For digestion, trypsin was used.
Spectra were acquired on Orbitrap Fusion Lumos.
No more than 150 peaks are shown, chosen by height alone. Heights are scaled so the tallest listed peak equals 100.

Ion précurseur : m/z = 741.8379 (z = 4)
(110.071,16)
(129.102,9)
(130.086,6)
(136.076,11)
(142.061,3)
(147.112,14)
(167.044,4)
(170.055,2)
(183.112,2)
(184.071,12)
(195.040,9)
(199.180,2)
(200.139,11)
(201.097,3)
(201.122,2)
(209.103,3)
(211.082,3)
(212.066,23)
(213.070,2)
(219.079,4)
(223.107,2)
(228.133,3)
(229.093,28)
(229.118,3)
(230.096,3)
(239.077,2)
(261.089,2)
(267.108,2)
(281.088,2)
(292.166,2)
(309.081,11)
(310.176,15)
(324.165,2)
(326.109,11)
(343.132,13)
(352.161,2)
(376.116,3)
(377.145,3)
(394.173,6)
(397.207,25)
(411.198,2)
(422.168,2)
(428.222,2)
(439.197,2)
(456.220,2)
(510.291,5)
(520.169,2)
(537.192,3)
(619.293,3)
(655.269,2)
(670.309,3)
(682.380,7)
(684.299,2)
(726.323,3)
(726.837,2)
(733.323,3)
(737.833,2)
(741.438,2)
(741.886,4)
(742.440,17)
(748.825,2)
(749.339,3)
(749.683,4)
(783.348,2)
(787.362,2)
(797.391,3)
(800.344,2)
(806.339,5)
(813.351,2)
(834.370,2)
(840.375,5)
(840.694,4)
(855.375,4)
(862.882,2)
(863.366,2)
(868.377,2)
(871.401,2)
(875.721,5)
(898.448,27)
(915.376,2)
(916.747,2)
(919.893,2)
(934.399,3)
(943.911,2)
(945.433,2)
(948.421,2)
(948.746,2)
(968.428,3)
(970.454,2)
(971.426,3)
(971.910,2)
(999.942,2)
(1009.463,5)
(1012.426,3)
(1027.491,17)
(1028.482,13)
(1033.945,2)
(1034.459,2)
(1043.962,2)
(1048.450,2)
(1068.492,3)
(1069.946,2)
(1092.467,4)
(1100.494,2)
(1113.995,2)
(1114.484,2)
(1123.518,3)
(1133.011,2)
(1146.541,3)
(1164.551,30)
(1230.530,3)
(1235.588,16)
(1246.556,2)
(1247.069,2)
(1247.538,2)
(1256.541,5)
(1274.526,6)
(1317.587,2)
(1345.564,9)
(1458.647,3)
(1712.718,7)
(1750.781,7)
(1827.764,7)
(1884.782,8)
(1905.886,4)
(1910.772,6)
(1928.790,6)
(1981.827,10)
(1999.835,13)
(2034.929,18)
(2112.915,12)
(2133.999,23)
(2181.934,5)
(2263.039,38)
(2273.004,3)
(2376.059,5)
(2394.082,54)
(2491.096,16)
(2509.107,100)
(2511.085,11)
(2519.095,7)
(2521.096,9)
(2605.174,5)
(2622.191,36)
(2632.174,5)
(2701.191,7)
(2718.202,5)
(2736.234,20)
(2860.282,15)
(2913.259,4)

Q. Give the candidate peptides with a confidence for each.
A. NNNIDMEVERPSNSEAHETDTAISYK, probability 99%

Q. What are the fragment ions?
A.
m/z 2509.107: y22
m/z 2394.082: y21
m/z 2263.039: y20
m/z 2622.191: y23
m/z 1164.551: y10
m/z 229.093: b2
m/z 898.448: y8
m/z 397.207: y3
m/z 2133.999: y19
m/z 212.066: b2-NH3
m/z 2736.234: y24
m/z 2034.929: y18
m/z 1027.491: y9
m/z 110.071: immonium H
m/z 1235.588: y11
m/z 2491.096: y22-H2O
m/z 310.176: y2
m/z 147.112: y1
m/z 343.132: b3
m/z 136.076: immonium Y
m/z 326.109: b3-NH3
m/z 200.139: NI-CO internal
m/z 129.102: y1-H2O
m/z 1712.718: b15-NH3
m/z 682.380: y6
m/z 130.086: y1-NH3
m/z 1009.463: y18-NH3^2
m/z 2718.202: y24-H2O
m/z 2605.174: y23-NH3
m/z 2376.059: y21-H2O
m/z 510.291: y4
m/z 1905.886: y17
m/z 376.116: DME internal
m/z 1146.541: y10-H2O
m/z 209.103: AH internal
m/z 201.097: a2
m/z 229.118: ID internal
m/z 211.082: b2-H2O
m/z 228.133: NI internal
m/z 230.096: b2 M+1
m/z 1123.518: y20-NH3^2
m/z 783.348: y14^2
m/z 267.108: HE internal
m/z 428.222: a4
m/z 261.089: ME internal
m/z 456.220: b4
m/z 183.112: IS-H2O internal
m/z 748.825: b13-NH3^2
m/z 201.122: IS internal
m/z 1033.945: b18^2
m/z 213.070: b2-NH3 M+1
m/z 292.166: y2-H2O
m/z 439.197: b4-NH3

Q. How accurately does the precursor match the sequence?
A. The m/z calculates to 741.8374, so the error is +0.7 ppm.

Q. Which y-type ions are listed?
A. y1, y2, y3, y4, y6, y8, y9, y10, y11, y14, y17, y18, y19, y20, y21, y22, y23 and y24.